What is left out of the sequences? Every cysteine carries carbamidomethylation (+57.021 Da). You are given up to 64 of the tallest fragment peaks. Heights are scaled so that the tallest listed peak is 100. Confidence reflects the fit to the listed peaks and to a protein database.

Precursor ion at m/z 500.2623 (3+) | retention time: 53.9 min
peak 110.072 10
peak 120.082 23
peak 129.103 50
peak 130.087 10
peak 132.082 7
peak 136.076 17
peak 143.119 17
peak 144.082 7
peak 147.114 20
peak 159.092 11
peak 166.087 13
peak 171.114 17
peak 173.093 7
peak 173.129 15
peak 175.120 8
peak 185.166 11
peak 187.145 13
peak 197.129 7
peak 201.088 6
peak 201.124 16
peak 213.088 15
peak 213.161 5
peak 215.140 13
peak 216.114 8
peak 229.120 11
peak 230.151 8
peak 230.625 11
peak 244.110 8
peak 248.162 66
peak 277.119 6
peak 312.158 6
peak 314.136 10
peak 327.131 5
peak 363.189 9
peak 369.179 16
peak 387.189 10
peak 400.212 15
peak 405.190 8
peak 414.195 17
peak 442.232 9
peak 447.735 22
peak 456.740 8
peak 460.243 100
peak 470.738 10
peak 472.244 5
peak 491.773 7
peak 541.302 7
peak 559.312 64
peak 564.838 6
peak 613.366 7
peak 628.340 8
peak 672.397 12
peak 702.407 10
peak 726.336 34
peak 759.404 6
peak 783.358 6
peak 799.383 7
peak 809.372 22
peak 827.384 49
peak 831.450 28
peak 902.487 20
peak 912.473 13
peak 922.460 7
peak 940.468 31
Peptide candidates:
1. GWRPGGDTIVPDTK 0.99
Modified residues: none; Formula: C66H103N19O21; Share of listed intensity explained: 69%; Measured neutral mass: 1497.765 Da; Termini: one end was not made by the enzyme
Fragment assignments:
460.243	y4
248.162	y2
559.312	y5
129.103	y1-H2O
827.384	b8
726.336	b7
940.468	b9
809.372	b8-H2O
147.114	y1
414.195	b8++
213.088	internal-PD
400.212	b3
215.140	internal-TI
912.473	a9
187.145	internal-TI-CO
672.397	y6
185.166	internal-IV-CO
230.625	y4++
159.092	immonium W
314.136	internal-PDT
387.189	internal-GDTI
470.738	b9++
130.087	y1-NH3
442.232	y4-H2O
363.189	y3
230.151	y2-H2O
628.340	y12++
405.190	b8-H2O++
244.110	b2
216.114	a2
541.302	y5-H2O
197.129	internal-VP
922.460	b9-H2O
173.093	y3-H2O++
312.158	internal-VPD
327.131	internal-PGGD
213.161	internal-IV

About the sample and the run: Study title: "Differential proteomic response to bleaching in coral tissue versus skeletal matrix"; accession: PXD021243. Experimental condition: organism: Montipora capitata; material: skeletal matrix; treatment: non-bleached. Protease used: trypsin. Acquisition details: instrument Q Exactive, fragmentation HCD.